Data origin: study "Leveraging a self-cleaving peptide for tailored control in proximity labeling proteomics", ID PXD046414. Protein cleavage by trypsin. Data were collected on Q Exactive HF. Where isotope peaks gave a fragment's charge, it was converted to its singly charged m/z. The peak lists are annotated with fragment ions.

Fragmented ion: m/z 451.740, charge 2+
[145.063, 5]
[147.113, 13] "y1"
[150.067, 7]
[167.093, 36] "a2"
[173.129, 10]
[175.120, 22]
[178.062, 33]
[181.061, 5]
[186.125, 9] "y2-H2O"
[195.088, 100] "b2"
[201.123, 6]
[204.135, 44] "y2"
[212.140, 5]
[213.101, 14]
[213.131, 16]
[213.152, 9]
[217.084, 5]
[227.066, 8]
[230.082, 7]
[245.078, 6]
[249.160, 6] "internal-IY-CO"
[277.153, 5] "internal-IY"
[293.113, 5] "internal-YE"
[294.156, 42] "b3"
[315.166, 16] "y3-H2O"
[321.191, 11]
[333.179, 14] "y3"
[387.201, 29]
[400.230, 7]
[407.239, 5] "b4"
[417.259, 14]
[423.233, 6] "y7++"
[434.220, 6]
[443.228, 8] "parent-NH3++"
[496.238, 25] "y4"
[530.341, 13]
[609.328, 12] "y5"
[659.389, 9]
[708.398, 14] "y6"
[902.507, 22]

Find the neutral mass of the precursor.
Computed: 901.465 Da. Method: (m/z − 1.00728) × 2.

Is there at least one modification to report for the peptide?
The answer is no.

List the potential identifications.
GHVIYEGK
Match confidence: very strong

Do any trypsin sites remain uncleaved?
None were missed.

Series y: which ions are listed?
y1, y2, y3, y4, y5, y6 and y7.

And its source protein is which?
Nuclear receptor corepressor 1 (NCOR1, O75376), residues 1208 to 1215 (other genes whose proteins hold it: 1).